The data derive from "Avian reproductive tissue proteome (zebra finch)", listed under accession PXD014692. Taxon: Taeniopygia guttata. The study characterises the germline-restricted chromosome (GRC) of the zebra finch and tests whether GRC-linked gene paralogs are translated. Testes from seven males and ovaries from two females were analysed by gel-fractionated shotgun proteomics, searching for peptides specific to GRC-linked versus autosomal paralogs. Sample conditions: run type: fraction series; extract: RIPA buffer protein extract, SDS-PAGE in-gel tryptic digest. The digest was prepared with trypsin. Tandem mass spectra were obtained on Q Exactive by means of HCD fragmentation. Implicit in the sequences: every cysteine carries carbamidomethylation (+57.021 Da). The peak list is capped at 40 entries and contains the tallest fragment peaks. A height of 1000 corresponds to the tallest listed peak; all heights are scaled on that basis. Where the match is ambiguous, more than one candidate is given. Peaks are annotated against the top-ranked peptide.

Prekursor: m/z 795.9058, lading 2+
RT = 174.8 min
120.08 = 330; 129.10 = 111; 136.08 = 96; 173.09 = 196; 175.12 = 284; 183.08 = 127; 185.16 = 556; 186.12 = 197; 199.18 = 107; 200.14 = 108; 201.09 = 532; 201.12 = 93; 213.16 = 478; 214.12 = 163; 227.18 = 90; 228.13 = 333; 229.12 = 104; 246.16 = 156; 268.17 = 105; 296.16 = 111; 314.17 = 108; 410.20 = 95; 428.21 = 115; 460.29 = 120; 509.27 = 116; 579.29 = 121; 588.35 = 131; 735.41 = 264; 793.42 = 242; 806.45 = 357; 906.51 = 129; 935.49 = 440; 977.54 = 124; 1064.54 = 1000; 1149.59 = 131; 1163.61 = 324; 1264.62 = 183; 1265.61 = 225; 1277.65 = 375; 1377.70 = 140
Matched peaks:
- 175.12: y1
- 246.16: y2
- 460.29: y4
- 588.35: y5
- 735.41: y6
- 806.45: y7
- 935.49: y8
- 1064.54: y9
- 1163.61: y10
- 1277.65: y11
- 201.09: b2
- 314.17: b3
- 428.21: b4
- 183.08: b2-H2O
- 296.16: b3-H2O
- 410.20: b4-H2O
- 509.27: b5-H2O
- 173.09: a2
- 186.12: internal NV-CO
- 200.14: internal IN-CO
- 214.12: internal NV
- 228.13: internal IN
- 229.12: internal VE
- 120.08: F immonium
Plausible peptides: {"EAINVEQ(+0.98)AFQTIAR": 0.99}
Modified residues: deamidation on Q7; Elemental formula: C69H111N19O24; Calculated mass: 1589.8049 Da; Error: -5.0 ppm; Bonds covered: 11 of 13; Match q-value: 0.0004; Observed mass: 1589.797 Da; Stretches of unproven order: E1-A2, T11-I12